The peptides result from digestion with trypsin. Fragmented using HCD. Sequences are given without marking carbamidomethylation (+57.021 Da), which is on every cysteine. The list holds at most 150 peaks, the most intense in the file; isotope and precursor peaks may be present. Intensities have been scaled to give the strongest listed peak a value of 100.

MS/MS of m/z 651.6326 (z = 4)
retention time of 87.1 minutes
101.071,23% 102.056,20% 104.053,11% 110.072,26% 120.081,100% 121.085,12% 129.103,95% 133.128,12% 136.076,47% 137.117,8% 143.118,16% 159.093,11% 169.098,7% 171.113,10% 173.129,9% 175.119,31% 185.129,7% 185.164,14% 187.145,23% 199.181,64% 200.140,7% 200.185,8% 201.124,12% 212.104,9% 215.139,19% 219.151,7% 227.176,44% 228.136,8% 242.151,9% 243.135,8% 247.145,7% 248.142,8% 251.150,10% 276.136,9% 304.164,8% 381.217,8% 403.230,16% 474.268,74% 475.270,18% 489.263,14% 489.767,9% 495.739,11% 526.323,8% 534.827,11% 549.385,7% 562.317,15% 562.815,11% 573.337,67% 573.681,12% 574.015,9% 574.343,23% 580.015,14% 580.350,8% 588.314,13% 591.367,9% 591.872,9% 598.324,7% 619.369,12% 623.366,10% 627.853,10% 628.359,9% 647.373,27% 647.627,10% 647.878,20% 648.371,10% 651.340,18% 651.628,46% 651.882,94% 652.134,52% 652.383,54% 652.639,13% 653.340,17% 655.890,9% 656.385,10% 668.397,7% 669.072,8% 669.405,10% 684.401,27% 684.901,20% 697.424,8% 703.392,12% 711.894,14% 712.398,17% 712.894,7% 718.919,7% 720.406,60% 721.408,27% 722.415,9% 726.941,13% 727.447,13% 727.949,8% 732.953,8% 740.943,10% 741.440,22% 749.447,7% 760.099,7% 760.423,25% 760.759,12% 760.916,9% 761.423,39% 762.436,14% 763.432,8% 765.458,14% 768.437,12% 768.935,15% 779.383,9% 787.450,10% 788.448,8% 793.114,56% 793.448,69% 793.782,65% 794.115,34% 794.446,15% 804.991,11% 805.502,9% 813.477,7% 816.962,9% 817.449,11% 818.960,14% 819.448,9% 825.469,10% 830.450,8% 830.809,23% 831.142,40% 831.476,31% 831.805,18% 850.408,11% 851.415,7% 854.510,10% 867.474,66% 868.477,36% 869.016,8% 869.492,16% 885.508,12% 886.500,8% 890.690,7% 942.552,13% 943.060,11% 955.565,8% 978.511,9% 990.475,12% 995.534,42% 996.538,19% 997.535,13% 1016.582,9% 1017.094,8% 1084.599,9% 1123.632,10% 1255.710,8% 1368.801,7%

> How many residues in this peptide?
The peptide is 22 residues long.

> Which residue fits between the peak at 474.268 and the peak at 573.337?
Measured gap 99.069 versus residue mass 99.068: a match to valine (V).

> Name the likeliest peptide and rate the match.
  ILVKRDELTLEGIKQFFVAVER - secure

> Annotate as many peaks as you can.
imm. Q = 101.071, imm. E = 102.056, imm. F = 120.081, imm. F iso1 = 121.085, internal GI-CO = 143.118, internal GI = 171.113, y1 = 175.119, internal LT-CO = 187.145, a2 = 199.181, a2 iso1 = 200.185, internal LT = 215.139, internal FV-CO = 219.151, b2 = 227.176, internal EL = 243.135, internal FV = 247.145, internal QF-CO = 248.142, internal QF = 276.136, y2 = 304.164, y3 = 403.230, y4 = 474.268, y4 iso1 = 475.270, y8-H2O++ = 489.263, y8-H2O++ iso1 = 489.767, b9++ = 534.827, y9++ = 562.317, y9++ iso1 = 562.815, y5 = 573.337, y5 iso1 = 574.343, b10++ = 591.367, b10++ iso1 = 591.872, y11++ = 647.373, y11++ iso1 = 647.878, precursor++++ = 651.628, precursor++++ iso1 = 651.882, precursor++++ iso2 = 652.134, precursor++++ iso3 = 652.383, b11++ = 655.890, b11++ iso1 = 656.385, b12++ = 684.401, b12++ iso1 = 684.901, y12++ = 711.894, y12++ iso1 = 712.398, y12++ iso2 = 712.894, y6 = 720.406, y6 iso1 = 721.408, y6 iso2 = 722.415, b13++ = 740.943, y19+++ = 760.099, y13++ = 768.437, y13++ iso1 = 768.935, y20+++ = 793.114, y20+++ iso1 = 793.448, y20+++ iso2 = 793.782, y20+++ iso3 = 794.115, b14++ = 804.991, y14++ = 818.960, y21+++ = 830.809, y21+++ iso1 = 831.142, y21+++ iso2 = 831.476, y21+++ iso3 = 831.805, b7 = 854.510, y7 = 867.474, y7 iso1 = 868.477, b15++ = 869.016, b16++ = 942.552, b16++ iso1 = 943.060, y8-NH3 = 978.511, y8 = 995.534, y8 iso1 = 996.538, y8 iso2 = 997.535, y9 = 1123.632

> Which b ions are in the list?
b2, b7, b9, b10, b11, b12, b13, b14, b15 and b16.